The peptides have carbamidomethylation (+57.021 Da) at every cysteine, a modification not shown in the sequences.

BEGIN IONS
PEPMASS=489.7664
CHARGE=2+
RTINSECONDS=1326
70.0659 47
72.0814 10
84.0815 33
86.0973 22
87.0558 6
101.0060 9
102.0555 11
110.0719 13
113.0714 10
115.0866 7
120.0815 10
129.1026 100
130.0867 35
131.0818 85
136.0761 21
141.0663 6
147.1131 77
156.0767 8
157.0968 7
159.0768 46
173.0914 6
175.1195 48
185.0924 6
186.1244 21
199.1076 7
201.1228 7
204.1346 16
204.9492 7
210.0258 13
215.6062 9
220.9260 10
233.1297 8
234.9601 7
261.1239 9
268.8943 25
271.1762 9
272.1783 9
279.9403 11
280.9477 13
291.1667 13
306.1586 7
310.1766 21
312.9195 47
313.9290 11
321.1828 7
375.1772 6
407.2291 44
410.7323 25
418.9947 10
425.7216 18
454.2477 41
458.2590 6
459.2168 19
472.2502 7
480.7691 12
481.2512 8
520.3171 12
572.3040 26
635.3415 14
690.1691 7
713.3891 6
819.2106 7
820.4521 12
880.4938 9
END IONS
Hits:
1. ASGKDIPYK, 0.99
Modifications: none
Molecular formula: C44H71N11O14
Mass error: +0.1 ppm
Matched intensity: 61%
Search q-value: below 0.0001
From protein: UDP-glucose 4-epimerase (Esi_0132_0038, D8LEL5)
Location: 223-231
Measured neutral mass: 977.518 Da
Annotation: {"147.1131": "y1", "310.1766": "y2", "407.2291": "y3", "520.3171": "y4", "635.3415": "y5", "820.4521": "y7", "410.7323": "y7²⁺", "454.2477": "y8²⁺", "159.0768": "b2", "459.2168": "b5", "572.3040": "b6", "129.1026": "y1-H2O", "130.0867": "y1-NH3", "141.0663": "b2-H2O", "131.0818": "a2", "481.2512": "parent-NH3²⁺", "186.1244": "internal GK", "233.1297": "internal PY-CO", "261.1239": "internal PY", "70.0659": "immonium P", "84.0815": "immonium K-NH3", "86.0973": "immonium L/I", "136.0761": "immonium Y"}

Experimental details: This one is from Ectocarpus siliculosus. Conditions of this sample: strain: Ec32; material: histones from isolated nuclei; extract: acid-extracted histones, SDS-PAGE gel band, protease digest. Proteolytic enzyme: trypsin. The peptide ions were fragmented by HCD; the mass spectrometer was Q Exactive HF-X.